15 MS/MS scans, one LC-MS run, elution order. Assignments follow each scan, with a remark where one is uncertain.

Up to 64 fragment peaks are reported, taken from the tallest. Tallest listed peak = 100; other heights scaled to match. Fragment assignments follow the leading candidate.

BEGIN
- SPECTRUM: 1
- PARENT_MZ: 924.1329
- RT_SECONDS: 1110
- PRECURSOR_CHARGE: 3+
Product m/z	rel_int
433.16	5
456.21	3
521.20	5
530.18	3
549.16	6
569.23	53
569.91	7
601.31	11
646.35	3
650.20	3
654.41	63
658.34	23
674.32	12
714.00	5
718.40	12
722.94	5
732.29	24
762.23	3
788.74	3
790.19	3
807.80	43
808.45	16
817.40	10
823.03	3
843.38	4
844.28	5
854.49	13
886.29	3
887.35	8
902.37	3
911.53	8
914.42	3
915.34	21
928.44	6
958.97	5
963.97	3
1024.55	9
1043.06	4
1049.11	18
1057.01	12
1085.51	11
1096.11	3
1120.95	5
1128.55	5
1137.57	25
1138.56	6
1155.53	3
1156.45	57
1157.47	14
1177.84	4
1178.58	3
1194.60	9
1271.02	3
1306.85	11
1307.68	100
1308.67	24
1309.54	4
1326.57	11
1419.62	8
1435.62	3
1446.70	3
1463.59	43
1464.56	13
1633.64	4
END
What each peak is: y2 = 433.16, y4 = 601.31, y5 = 658.34, y7 = 854.49, y8 = 911.53, y8^2 = 456.21, y9 = 1024.55, y10 = 1137.57, y11 = 1194.60, y12 = 1307.68, y12^2 = 654.41, y15^2 = 807.80, y16^2 = 843.38, y18^2 = 928.44, y19^2 = 963.97, y21^2 = 1049.11, y23^2 = 1120.95, b3 = 530.18, b5 = 674.32, b7 = 844.28, b8 = 915.34, b11 = 1156.45, b13 = 1326.57, b14 = 1463.59, b14^2 = 732.29, b15^2 = 788.74, b16 = 1633.64, b16^2 = 817.40, b19^2 = 958.97, b21^2 = 1057.01, a8 = 887.35, b4-H2O or y10^2 = 569.23, b10 or b22^2 = 1085.51, b11 isotope = 1157.47, y12 isotope = 1308.67, b14 isotope = 1464.56
Hits:
1. [TMT6plex]-GENGSP[Oxidation]GAP[Oxidation]GAP[Oxidation]GHP[Oxidation]GP[Oxidation]P[Oxidation]GPVGPAGK[TMT6plex] (75%)
Neutral mass: 2769.377 Da

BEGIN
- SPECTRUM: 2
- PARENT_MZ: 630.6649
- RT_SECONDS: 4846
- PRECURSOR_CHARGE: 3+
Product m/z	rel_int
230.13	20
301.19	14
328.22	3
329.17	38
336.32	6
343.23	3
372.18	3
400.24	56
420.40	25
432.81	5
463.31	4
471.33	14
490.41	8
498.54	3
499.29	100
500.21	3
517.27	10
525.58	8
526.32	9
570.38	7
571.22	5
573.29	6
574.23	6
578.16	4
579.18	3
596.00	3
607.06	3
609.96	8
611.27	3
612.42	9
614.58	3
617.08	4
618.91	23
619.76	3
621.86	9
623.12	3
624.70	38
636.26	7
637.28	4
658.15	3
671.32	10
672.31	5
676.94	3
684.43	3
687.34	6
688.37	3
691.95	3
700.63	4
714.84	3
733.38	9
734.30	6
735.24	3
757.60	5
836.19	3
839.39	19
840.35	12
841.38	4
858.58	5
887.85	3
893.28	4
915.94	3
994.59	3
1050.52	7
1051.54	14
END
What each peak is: y6 = 671.32, y8 = 839.39, y8^2 = 420.40, b3 = 570.38, b4 = 733.38, b7 = 1050.52, b7^2 = 525.58, b9^2 = 609.96, b7-H2O^2 or b7-NH3^2 = 517.27, prec-H2O^3 = 624.70, y6 isotope = 672.31, y8 isotope = 840.35
Hits:
1. [TMT6plex]-QVIYMDAPAPENGVR isolated at M+1 (70%)
Neutral mass: 1888.973 Da (M+1 peak)

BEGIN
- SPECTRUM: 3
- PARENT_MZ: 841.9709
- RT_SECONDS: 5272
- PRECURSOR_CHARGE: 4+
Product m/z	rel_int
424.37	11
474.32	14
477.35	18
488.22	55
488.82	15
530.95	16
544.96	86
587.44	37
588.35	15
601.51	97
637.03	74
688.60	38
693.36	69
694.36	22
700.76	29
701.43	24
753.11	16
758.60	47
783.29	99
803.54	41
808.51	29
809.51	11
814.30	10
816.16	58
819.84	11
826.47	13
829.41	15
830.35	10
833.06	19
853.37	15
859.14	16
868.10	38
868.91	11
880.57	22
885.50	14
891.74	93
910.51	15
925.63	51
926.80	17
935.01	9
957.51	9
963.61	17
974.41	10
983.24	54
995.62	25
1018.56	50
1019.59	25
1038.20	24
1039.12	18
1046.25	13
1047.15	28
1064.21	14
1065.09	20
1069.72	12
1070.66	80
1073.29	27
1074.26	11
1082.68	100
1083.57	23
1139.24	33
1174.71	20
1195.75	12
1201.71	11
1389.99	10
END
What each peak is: y2 = 477.35, y4 = 693.36, y5 = 808.51, y7 = 1018.56, y8^2 = 688.60, y9^2 = 753.11, y10^2 = 803.54, y11^2 = 868.10, y12^2 = 925.63, y13^2 = 983.24, y14^2 = 1047.15, y15^2 = 1082.68, y16^2 = 1139.24, y17^2 = 1195.75, y20^2 = 1389.99, b1 = 587.44, b3^2 = 424.37, b4^2 = 488.22, b5^2 = 544.96, b6 = 1201.71, b6^2 = 601.51, b7^2 = 637.03, b9^2 = 758.60, b10^2 = 816.16, b11^2 = 880.57, b13^2 = 995.62, b14^3 = 783.29, b16^3 = 853.37, b17^3 = 891.74, b5-H2O = 1070.66, b1 isotope = 588.35, y4 isotope = 694.36, y5 isotope = 809.51, y7 isotope = 1019.59
Hits:
1. [TMT6plex]-K[TMT6plex]PYQLIAQDN[Deamidated]ETEK[TMT6plex]PIDSETK[TMT6plex] (95%)
Precursor mass error: -1.2 ppm
Bonds covered: 16 of 20
Neutral mass: 3363.854 Da

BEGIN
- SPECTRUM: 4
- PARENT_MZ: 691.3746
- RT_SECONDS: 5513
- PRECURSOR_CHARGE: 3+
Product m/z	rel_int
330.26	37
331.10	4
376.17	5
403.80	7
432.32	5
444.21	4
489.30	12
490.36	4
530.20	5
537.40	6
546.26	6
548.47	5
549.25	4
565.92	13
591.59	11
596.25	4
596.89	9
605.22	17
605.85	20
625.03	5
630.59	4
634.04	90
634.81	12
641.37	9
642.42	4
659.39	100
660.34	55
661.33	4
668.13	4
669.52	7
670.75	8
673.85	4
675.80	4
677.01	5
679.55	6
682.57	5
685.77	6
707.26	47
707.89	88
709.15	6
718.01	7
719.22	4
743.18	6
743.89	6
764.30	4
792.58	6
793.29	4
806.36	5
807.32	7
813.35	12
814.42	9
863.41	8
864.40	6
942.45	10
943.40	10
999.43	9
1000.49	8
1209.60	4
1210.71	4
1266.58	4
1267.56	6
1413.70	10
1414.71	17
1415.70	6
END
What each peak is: y1 = 376.17, y2 = 489.30, y3 = 546.26, y4 = 659.39, y5 = 806.36, y5^2 = 403.80, y6 = 863.41, y6^2 = 432.32, y8^2 = 537.40, y9^2 = 565.92, b3 = 530.20, b6 = 813.35, b7 = 942.45, b8 = 999.43, b10 = 1209.60, b10^2 = 605.22, b11 = 1266.58, b11^2 = 634.04, b12 = 1413.70, b12^2 = 707.26, b14^2 = 792.58, y4-H2O = 641.37, b10-H2O^2 = 596.25, a1 = 330.26, y2 isotope = 490.36, y4 isotope = 660.34
Hits:
1. [TMT6plex]-QGDP[Oxidation]GIEGPIGFP[Oxidation]GP[Oxidation]K[TMT6plex] (70%)
Neutral mass: 2071.102 Da

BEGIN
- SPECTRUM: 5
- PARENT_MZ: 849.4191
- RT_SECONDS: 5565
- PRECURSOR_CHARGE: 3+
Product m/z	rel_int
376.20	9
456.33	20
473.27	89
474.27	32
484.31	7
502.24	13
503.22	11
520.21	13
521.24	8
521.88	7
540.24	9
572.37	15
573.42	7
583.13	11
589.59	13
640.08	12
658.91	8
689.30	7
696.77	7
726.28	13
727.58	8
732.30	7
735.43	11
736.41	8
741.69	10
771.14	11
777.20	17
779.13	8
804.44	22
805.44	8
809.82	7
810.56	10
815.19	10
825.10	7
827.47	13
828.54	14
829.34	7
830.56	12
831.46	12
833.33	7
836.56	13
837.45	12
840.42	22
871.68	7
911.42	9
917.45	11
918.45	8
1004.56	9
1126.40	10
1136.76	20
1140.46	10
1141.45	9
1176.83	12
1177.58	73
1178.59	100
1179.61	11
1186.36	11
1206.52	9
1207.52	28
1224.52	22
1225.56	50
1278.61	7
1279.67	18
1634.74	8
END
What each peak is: y4 = 540.24, y5 = 726.28, y7 = 911.42, y7^2 = 456.33, y9 = 1140.46, y15^2 = 815.19, y16^2 = 871.68, b4 = 689.30, b5 = 804.44, b6 = 917.45, b7 = 1004.56, b14 = 1634.74, b19^2 = 1136.76, b20^2 = 1186.36, b5 isotope = 805.44, b6 isotope = 918.45
Hits:
1. [TMT6plex]-MSQIDISSGSGLNDGQWHEVR isolated at M+1 (99%)
Bonds covered: 10 of 20
Neutral mass: 2545.235 Da (M+1 peak)

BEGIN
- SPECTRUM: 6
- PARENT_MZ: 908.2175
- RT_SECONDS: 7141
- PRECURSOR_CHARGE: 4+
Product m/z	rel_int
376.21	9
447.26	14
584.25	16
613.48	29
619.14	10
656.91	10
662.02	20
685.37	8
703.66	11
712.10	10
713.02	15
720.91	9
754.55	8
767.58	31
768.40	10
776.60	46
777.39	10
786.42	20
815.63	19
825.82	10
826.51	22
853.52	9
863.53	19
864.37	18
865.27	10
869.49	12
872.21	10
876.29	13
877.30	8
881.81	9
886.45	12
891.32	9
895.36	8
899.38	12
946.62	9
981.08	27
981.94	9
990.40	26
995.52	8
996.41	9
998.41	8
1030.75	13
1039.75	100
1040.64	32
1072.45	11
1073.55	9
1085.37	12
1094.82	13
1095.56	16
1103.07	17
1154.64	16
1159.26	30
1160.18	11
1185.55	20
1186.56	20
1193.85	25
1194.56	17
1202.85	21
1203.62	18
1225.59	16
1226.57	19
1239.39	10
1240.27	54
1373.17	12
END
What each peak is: y1 = 376.21, y2 = 447.26, y3 = 584.25, y4 = 685.37, y5 = 786.42, y9 = 1225.59, y9^2 = 613.48, y10^2 = 656.91, y14^2 = 869.49, y17^2 = 1039.75, b3 = 619.14, b6 = 886.45, b7 = 1072.45, b8 = 1185.55, b9^2 = 662.02, b11^2 = 776.60, b14^2 = 946.62, b18^2 = 1159.26, b19^2 = 1202.85, b15-H2O^2 = 981.08, b7 isotope = 1073.55
Hits:
1. [TMT6plex]-EMEPLGWIHTQPNESPQLSPQDVTTHAK[TMT6plex] isolated at M+1 (75%)
2. [TMT6plex]-EMEPLGWIHTQPN[Deamidated]ESPQLSPQDVTTHAK[TMT6plex] (5%)
Neutral mass: 3628.841 Da (M+1 peak)

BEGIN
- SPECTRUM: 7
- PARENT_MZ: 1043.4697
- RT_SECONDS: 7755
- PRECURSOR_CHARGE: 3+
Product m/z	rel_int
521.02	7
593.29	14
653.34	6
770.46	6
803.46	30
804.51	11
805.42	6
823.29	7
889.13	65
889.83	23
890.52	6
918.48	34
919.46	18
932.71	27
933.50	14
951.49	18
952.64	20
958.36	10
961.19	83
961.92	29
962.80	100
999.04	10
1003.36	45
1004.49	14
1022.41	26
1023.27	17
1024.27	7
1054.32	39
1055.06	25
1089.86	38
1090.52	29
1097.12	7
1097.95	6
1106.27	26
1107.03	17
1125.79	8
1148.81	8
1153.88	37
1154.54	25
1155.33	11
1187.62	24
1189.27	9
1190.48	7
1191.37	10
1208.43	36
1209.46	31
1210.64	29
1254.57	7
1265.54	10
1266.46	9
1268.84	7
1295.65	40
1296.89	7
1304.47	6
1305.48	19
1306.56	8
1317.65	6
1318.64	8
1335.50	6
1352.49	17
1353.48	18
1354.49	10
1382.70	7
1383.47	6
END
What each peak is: y3 = 593.29, y5 = 803.46, y6 = 918.48, y9^2 = 653.34, y13^2 = 889.13, y14^2 = 932.71, y15^2 = 961.19, y16^2 = 1054.32, y17^2 = 1089.86, y19^2 = 1153.88, b7 = 823.29, b9 = 951.49, b10 = 1022.41, b11 = 1208.43, b12 = 1265.54, b13 = 1352.49, b20^2 = 1106.27, b11-NH3 = 1191.37, b13-NH3 = 1335.50, b20-H2O^2 = 1097.12, b21-H2O^2 = 1154.54, y5 isotope = 804.51, y6 isotope = 919.46, b10 isotope = 1023.27, b11 isotope = 1209.46, b12 isotope = 1266.46, b13 isotope = 1353.48
Hits:
1. SQC[Carbamidomethyl]C[Carbamidomethyl]SSLGAAWGSPC[Carbamidomethyl]TLC[Carbamidomethyl]QVDPIC[Carbamidomethyl]GK[TMT6plex] (90%)
Precursor mass error: +0.5 ppm
Bonds covered: 10 of 25
Neutral mass: 3127.387 Da

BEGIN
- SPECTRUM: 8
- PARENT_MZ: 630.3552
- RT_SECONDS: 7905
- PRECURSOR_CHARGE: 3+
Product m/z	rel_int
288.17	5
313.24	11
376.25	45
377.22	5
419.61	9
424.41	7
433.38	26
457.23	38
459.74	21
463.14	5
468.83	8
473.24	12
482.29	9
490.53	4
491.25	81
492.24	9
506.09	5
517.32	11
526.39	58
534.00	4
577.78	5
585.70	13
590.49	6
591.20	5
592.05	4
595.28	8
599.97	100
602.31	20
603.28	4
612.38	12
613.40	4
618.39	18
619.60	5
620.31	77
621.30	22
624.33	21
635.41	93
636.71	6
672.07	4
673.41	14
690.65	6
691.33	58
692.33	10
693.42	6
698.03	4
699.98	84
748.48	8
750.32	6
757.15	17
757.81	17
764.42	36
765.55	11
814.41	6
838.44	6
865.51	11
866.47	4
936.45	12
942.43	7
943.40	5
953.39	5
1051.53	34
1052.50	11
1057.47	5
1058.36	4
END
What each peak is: y1 = 376.25, y2 = 491.25, y3 = 620.31, y4 = 691.33, y5 = 838.44, y5^2 = 419.61, y6 = 953.39, b2 = 457.23, b5 = 764.42, b6 = 865.51, b6^2 = 433.38, b7 = 936.45, b8 = 1051.53, b9^2 = 599.97, b10^2 = 635.41, b11^2 = 699.98, b12^2 = 757.15, y2-H2O = 473.24, y3-H2O = 602.31, y4-H2O = 673.41, b7-H2O^2 = 459.74, b8-H2O^2 = 517.32, b8^2 or a3 = 526.39, prec-H2O^3 = 624.33, y1 isotope = 377.22, y2 isotope = 492.24, y3 isotope = 621.30, y4 isotope = 692.33, b5 isotope = 765.55, b6 isotope = 866.47, b8 isotope = 1052.50
Hits:
1. [TMT6plex]-NLPPLTADFAEDK[TMT6plex] (99%)
Precursor mass error: +4.8 ppm
Bonds covered: 9 of 12
Neutral mass: 1888.044 Da

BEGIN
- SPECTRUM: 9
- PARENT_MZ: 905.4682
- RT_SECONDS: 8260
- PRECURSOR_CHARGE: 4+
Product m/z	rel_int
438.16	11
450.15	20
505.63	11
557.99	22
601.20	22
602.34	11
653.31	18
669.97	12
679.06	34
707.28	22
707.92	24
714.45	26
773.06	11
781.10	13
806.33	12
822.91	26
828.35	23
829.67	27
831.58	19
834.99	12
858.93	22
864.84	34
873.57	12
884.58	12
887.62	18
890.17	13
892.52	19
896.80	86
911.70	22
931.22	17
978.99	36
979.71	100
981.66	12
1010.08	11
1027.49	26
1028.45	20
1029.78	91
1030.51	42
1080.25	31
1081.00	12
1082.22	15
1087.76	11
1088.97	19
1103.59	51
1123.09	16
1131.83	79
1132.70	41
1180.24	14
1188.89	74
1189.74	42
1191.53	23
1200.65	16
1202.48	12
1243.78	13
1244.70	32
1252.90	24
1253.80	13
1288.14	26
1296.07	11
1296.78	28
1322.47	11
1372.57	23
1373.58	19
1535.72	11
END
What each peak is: y15^2 = 978.99, y15^3 = 653.31, y16^2 = 1029.78, y18^2 = 1131.83, y19^2 = 1188.89, y20^2 = 1252.90, y21^2 = 1296.07, y21^3 = 864.84, b4 = 601.20, b5 = 714.45, b6 = 828.35, b8 = 1027.49, b14^2 = 831.58, y20-H2O^2 = 1243.78, b4 isotope = 602.34, b8 isotope = 1028.45
Hits:
1. [TMT6plex]-EGANINAQSQNGFTPLYMAAQENHIDVVK[TMT6plex] isolated at M+1 (85%)
Bonds covered: 9 of 28
Neutral mass: 3617.844 Da (M+1 peak)

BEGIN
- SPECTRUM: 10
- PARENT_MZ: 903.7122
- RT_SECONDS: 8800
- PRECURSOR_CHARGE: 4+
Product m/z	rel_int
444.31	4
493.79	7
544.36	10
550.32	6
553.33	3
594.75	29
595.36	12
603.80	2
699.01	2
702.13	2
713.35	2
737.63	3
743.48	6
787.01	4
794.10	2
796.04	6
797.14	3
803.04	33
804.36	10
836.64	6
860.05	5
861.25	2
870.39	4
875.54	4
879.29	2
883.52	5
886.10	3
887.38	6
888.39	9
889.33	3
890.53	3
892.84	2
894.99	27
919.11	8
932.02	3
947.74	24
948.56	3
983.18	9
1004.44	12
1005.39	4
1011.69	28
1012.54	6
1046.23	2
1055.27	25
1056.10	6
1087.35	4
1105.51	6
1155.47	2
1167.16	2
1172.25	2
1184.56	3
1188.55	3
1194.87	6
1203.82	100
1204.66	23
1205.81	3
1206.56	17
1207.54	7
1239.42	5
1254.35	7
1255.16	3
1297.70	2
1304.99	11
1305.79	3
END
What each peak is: y16^2 = 919.11, y17^2 = 947.74, y18^2 = 983.18, y19^2 = 1011.69, y20^2 = 1055.27, y23^2 = 1203.82, y23^3 = 803.04, y24^2 = 1254.35, y25^2 = 1304.99, b5 = 804.36, b7 = 1004.44, b9 = 1206.56, b16^2 = 888.39, b17^2 = 932.02, b6-H2O = 887.38, b9-H2O = 1188.55, b7 isotope = 1005.39, b9 isotope = 1207.54
Hits:
1. [TMT6plex]-C[Carbamidomethyl]EEGVTVTTPSLSGAGSYLALPALTN[Deamidated]THHELR (70%)
Neutral mass: 3610.820 Da

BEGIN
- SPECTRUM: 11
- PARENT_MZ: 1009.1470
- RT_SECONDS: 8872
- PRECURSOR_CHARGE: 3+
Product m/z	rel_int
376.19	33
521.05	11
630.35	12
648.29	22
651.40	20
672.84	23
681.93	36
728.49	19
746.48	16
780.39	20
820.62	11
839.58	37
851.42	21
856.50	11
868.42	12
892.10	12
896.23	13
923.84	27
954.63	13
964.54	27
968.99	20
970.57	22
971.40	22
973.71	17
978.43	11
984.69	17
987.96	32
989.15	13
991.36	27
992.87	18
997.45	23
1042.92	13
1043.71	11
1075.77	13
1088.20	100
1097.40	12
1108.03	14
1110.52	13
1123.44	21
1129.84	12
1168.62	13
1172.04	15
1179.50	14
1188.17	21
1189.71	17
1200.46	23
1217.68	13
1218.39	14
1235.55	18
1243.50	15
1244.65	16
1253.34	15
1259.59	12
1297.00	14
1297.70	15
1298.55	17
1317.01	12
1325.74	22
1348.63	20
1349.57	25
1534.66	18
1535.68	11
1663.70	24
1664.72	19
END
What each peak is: y1 = 376.19, y5 = 648.29, y7 = 868.42, y11^2 = 681.93, y12^2 = 746.48, y14^2 = 839.58, y15^2 = 896.23, b11 = 1235.55, b12 = 1348.63, b14 = 1534.66, b15 = 1663.70, b17^2 = 954.63, b20^2 = 1108.03, b21^2 = 1189.71, b24^2 = 1297.00, b25^2 = 1325.74, y5-H2O = 630.35, y7-NH3 = 851.42, a9 = 978.43, b11-NH3 or b22^2 = 1218.39, b14 isotope = 1535.68, b15 isotope = 1664.72
Hits:
1. IGWSLDSC[Carbamidomethyl]STQLGEEPFSYGYGGTGK[TMT6plex] (85%)
Precursor mass error: +5.9 ppm
Bonds covered: 10 of 25
Neutral mass: 3024.419 Da

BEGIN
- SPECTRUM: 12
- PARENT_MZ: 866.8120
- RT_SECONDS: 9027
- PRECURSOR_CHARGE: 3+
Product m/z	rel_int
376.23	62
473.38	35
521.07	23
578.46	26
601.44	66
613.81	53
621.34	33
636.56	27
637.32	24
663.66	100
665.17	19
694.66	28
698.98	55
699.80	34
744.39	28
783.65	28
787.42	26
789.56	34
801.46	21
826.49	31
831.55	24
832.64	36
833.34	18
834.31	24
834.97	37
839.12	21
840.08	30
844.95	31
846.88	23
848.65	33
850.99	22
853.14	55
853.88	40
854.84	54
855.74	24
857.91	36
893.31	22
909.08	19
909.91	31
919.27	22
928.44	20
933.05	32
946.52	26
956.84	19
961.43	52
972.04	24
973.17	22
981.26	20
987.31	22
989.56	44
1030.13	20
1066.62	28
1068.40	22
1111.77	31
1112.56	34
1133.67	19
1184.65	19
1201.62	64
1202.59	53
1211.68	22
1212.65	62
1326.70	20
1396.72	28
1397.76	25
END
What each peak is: y1 = 376.23, y2 = 473.38, y4 = 601.44, y7 = 946.52, y10 = 1201.62, b11^2 = 663.66, b12 = 1396.72, b12^2 = 698.98, b15^2 = 826.49, b21^2 = 1111.77, y6-H2O = 831.55, y7-H2O = 928.44, y10-NH3 = 1184.65, y10 isotope = 1202.59, b12 isotope = 1397.76
Hits:
1. [TMT6plex]-GVIDLAEVEAVAPGTPTM[Oxidation]GAPK[TMT6plex] isolated at M+1 (50%)
2. [TMT6plex]-GVIDLAEVEAVAPGTP[Oxidation]TMGAPK[TMT6plex] isolated at M+1 (25%)
3. [TMT6plex]-GVIDLAEVEAVAP[Oxidation]GTPTMGAPK[TMT6plex] isolated at M+1 (10%)
Same sequence; the site is what is uncertain.
Neutral mass: 2597.414 Da (M+1 peak)

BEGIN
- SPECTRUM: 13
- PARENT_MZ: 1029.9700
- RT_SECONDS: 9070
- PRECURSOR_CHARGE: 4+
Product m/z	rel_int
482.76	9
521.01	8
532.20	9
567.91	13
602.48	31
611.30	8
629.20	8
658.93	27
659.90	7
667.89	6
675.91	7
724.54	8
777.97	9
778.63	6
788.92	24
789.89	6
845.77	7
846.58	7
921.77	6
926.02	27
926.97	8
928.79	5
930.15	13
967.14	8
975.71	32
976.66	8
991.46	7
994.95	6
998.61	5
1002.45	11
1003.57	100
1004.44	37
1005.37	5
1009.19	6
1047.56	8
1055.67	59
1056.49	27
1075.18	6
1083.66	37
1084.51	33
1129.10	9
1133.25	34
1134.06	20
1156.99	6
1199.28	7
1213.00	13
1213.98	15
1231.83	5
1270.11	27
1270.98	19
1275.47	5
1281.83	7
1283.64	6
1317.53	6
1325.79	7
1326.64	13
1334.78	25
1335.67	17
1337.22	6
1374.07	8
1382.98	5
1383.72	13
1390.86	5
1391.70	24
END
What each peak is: y4 = 532.20, y5 = 629.20, y11^2 = 675.91, y13^2 = 777.97, y18^2 = 1003.57, y19^2 = 1083.66, y20^2 = 1133.25, y24^2 = 1391.70, b6^2 = 482.76, b8^2 = 567.91, b10 = 1334.78, b10^2 = 667.89, b11^2 = 724.54, b12^2 = 788.92, b21^2 = 1281.83, b23^2 = 1383.72, y5-H2O or b9^2 = 611.30, y8 or b15^2 = 975.71, y21^2 or y32^3 = 1213.00, b10 isotope = 1335.67
Hits:
1. [TMT6plex]-LHPEEEVASLLEN[Deamidated]C[Carbamidomethyl]VC[Carbamidomethyl]PPGTVGFSC[Carbamidomethyl]QDC[Carbamidomethyl]APGYHR isolated at M+1 (55%)
2. [TMT6plex]-LHPEEEVASLLENC[Carbamidomethyl]VC[Carbamidomethyl]PPGTVGFSC[Carbamidomethyl]QDC[Carbamidomethyl]APGYHR isolated at M+2 (35%)
Either deamidation, or the instrument picked a heavier isotope.
Neutral mass: 4115.851 Da (M+1 peak)

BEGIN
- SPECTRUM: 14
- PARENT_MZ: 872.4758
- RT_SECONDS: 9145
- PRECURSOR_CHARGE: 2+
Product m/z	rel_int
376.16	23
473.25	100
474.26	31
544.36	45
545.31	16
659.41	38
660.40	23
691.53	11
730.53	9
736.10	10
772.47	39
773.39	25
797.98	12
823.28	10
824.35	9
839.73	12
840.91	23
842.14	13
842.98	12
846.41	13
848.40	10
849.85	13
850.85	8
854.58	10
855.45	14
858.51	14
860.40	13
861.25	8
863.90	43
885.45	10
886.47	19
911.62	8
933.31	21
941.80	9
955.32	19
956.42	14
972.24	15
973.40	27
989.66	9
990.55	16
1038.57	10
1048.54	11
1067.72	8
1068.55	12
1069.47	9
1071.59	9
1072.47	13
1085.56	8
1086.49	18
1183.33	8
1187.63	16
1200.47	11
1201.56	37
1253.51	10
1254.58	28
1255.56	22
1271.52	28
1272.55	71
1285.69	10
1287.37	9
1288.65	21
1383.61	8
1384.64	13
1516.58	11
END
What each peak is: y1 = 376.16, y2 = 473.25, y3 = 544.36, y4 = 659.41, y5 = 772.47, y6 = 885.45, y7 = 1071.59, b8 = 972.24, b9 = 1085.56, b10 = 1200.47, b11 = 1271.52, b8-NH3 = 955.32, b9-NH3 = 1068.55, b11-H2O = 1253.51, b11-NH3 = 1254.58, y2 isotope = 474.26, y3 isotope = 545.31, b8-NH3 isotope = 956.42, b9-NH3 isotope = 1069.47, b11-NH3 isotope = 1255.56
Hits:
1. NQTLTDWLLDAPK[TMT6plex] (99%)
Precursor mass error: -2.0 ppm
Bonds covered: 7 of 12
Neutral mass: 1742.937 Da

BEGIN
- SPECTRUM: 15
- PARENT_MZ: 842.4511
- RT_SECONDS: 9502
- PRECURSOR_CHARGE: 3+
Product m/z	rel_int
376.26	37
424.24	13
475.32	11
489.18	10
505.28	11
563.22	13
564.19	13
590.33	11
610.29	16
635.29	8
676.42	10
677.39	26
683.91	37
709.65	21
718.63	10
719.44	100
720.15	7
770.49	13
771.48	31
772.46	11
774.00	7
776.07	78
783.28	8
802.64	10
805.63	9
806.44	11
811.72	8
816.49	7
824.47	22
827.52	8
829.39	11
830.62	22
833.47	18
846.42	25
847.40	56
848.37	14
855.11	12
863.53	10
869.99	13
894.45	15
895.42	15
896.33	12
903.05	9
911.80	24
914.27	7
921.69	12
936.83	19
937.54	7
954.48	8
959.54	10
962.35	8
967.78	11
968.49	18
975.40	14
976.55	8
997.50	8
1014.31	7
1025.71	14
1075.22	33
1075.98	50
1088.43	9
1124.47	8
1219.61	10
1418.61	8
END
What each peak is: y1 = 376.26, y4 = 635.29, y6 = 847.40, y6^2 = 424.24, y7 = 975.40, y8 = 1088.43, y11^2 = 718.63, b9 = 1219.61, b9^2 = 610.29, b10^2 = 683.91, b11^2 = 719.44, b12^2 = 776.07, b18^2 = 1075.98, y6-H2O = 829.39, y11-NH3 = 1418.61, y7 isotope = 976.55
Hits:
1. [TMT6plex]-VTTMDAELEFAIQPN[Deamidated]TTGK[TMT6plex] (60%)
2. [TMT6plex]-VTTMDAELEFAIQPNTTGK[TMT6plex] isolated at M+1 (25%)
Neutral mass: 2524.331 Da

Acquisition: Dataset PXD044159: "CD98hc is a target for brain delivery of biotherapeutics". The sample comes from Homo sapiens. Proteolysis was carried out with trypsin. For these measurements the instrument was Orbitrap Fusion and fragmentation was done by CID. Fragment m/z values are accurate only to about 0.5.